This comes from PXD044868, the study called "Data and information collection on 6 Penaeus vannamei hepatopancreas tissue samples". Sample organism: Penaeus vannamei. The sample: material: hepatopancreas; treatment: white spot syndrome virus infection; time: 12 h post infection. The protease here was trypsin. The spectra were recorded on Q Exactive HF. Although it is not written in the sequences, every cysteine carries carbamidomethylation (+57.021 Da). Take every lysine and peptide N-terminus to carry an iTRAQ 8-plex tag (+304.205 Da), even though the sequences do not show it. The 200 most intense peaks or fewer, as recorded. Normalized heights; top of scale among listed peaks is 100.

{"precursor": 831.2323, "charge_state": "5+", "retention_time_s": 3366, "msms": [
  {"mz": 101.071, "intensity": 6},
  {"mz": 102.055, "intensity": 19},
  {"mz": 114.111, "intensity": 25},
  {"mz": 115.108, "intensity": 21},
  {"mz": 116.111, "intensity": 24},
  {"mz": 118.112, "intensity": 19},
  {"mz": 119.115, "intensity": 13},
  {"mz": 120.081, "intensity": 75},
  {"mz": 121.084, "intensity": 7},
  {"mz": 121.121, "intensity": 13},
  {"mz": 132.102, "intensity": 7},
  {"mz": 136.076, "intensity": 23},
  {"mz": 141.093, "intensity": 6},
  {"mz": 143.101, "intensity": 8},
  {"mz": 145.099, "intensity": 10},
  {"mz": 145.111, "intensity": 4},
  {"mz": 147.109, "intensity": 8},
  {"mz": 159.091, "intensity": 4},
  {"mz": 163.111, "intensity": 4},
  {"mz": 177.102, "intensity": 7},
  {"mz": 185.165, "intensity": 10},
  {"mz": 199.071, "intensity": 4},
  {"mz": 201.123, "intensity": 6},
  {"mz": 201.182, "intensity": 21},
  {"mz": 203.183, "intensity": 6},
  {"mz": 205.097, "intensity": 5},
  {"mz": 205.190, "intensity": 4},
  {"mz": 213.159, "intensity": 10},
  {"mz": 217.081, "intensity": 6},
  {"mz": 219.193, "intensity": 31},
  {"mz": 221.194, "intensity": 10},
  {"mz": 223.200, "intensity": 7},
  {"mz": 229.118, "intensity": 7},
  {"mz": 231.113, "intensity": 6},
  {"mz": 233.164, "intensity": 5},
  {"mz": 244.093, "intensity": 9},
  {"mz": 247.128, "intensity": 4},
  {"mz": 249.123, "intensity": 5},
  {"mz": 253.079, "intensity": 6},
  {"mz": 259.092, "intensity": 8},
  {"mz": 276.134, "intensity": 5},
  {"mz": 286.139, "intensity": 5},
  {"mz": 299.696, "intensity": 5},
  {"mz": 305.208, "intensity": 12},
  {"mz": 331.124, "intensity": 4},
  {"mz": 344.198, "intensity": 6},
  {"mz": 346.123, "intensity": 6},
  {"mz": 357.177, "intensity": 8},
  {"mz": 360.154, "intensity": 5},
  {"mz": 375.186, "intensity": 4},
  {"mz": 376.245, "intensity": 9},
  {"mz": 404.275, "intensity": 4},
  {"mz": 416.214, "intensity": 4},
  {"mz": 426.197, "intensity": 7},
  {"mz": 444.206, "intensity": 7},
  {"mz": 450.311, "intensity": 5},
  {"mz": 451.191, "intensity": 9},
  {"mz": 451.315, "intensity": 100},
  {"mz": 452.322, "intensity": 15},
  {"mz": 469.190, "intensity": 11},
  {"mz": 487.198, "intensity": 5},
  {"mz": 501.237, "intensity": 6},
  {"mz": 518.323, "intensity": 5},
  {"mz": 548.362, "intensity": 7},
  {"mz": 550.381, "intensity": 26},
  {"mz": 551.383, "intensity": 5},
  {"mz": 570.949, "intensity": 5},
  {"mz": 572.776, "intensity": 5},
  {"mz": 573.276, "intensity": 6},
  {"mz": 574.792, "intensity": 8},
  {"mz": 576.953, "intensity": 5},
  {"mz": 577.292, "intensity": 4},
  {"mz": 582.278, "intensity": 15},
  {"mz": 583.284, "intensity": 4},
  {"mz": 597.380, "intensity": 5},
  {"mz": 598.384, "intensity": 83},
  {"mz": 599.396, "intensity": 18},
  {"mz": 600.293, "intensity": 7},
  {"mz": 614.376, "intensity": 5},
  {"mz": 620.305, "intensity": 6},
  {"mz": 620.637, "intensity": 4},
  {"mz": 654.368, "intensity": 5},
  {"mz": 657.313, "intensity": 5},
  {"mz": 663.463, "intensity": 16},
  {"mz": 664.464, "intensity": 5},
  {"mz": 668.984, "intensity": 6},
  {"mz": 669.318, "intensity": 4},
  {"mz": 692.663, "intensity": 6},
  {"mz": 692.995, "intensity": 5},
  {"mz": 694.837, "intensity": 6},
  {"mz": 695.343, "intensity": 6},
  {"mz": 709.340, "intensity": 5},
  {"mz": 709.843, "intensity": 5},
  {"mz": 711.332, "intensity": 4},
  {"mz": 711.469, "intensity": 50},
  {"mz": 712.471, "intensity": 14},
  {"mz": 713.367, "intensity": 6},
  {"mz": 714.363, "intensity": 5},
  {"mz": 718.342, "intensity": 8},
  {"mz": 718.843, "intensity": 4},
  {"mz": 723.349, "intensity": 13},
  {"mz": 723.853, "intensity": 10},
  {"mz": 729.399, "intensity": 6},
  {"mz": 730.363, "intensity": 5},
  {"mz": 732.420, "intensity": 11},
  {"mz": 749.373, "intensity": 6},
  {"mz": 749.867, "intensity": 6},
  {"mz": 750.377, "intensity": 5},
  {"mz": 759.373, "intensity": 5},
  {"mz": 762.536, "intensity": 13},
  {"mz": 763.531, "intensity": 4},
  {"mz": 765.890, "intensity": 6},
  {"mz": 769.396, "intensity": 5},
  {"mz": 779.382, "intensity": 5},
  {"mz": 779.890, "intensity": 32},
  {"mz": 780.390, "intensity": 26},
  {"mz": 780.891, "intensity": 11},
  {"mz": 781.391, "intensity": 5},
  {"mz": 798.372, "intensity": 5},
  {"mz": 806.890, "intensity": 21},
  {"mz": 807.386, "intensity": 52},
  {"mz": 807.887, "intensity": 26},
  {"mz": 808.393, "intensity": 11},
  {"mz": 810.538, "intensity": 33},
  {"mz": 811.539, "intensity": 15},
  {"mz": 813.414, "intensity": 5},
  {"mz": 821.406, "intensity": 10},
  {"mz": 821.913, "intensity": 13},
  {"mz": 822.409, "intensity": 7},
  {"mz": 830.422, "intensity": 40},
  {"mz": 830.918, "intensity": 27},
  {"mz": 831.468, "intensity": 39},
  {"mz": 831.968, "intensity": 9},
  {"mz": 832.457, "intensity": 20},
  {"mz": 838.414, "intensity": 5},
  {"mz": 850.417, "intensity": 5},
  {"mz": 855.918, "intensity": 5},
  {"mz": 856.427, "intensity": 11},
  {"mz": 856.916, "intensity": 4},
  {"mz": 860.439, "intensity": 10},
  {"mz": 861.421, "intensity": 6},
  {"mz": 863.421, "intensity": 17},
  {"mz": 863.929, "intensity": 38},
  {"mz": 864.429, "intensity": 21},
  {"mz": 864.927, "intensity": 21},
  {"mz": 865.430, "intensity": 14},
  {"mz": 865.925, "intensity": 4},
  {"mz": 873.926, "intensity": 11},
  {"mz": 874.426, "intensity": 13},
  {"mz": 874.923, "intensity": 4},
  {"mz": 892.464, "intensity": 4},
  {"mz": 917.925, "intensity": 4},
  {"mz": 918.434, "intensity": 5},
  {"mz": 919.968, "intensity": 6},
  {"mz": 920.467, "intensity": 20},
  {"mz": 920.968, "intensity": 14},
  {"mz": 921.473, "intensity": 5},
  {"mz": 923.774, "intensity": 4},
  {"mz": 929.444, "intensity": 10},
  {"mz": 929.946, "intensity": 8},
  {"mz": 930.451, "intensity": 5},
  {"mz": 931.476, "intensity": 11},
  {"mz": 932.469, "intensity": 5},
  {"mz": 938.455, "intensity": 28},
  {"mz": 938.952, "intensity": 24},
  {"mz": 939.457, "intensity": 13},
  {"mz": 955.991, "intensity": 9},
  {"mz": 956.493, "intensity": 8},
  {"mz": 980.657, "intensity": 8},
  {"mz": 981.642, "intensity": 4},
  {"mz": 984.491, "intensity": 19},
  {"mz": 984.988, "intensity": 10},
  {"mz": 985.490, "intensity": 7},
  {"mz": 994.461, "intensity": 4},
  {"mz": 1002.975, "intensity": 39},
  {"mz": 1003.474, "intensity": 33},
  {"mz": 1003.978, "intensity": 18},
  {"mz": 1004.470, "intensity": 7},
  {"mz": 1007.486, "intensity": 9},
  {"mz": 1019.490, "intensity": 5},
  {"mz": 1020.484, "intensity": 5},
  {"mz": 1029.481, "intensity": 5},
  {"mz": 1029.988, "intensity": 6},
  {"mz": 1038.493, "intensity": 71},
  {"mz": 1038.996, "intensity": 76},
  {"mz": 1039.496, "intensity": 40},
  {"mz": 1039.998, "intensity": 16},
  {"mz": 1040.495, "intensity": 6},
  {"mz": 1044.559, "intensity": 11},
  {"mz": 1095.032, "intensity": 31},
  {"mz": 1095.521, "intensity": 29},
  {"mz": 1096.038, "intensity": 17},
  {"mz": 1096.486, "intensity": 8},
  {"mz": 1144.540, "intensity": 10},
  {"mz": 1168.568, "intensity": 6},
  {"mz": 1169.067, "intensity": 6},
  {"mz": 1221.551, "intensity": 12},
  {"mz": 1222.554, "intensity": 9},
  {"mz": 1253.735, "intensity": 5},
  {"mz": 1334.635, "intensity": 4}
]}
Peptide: AAASATDDHPFGITSEEALFTEYGLSADGIVLFK (confidence 0.99)
Modified residues: only the fixed ones
Formula: C174[13C]14H287N43[15N]2O60
Theoretical neutral mass: 4151.1200 Da
Explained intensity: 49%
Neutral mass: 4151.125 Da
Order taken from the database: S4-D7, P10-F11, T14-S15, T21-L25, S26-D28, G29-I30
Fragment assignments: 451.315 y1 | 598.384 y2 | 299.696 y2^2 | 711.469 y3 | 810.538 y4 | 980.657 y6 | 1253.735 y9 | 376.245 b1 | 518.323 b3 | 892.464 b7 | 1007.486 b8 | 1144.540 b9 | 572.776 b9^2 | 694.837 b11^2 | 723.349 b12^2 | 779.890 b13^2 | 873.926 b15^2 | 938.455 b16^2 | 1002.975 b17^2 | 1038.493 b18^2 | 1095.032 b19^2 | 1168.568 b20^2 | 821.406 b14-H2O^2 | 929.444 b16-H2O^2 | 1029.481 b18-H2O^2 | 177.102 int FG-CO | 185.165 int IV-CO | 199.071 int TD-H2O | 201.123 int LS | 205.097 int FG | 213.159 int IV | 217.081 int TD | 231.113 int FT-H2O | 244.093 int ADG | 249.123 int FT | 259.092 int EE | 286.139 int DGI | 331.124 int SADG | 346.123 int SEE | 357.177 int ADGI | 102.055 Imm-E | 136.076 Imm-Y | 114.111 tag reporter | 115.108 tag reporter | 116.111 tag reporter | 118.112 tag reporter | 119.115 tag reporter | 121.121 tag reporter | 452.322 y1 13C | 573.276 b9^2 13C | 695.343 b11^2 13C | 712.471 y3 13C | 723.853 b12^2 13C | 780.390 b13^2 13C | 780.891 b13^2 13C2 | 781.391 b13^2 13C3 | 811.539 y4 13C | 821.913 b14-H2O^2 13C | 822.409 b14-H2O^2 13C2 | 874.426 b15^2 13C | 874.923 b15^2 13C2 | 929.946 b16-H2O^2 13C | 930.451 b16-H2O^2 13C2 | 938.952 b16^2 13C | 939.457 b16^2 13C2 | 1003.474 b17^2 13C | 1003.978 b17^2 13C2 | 1029.988 b18-H2O^2 13C | 1038.996 b18^2 13C | 1039.496 b18^2 13C2 | 1039.998 b18^2 13C3 | 1169.067 b20^2 13C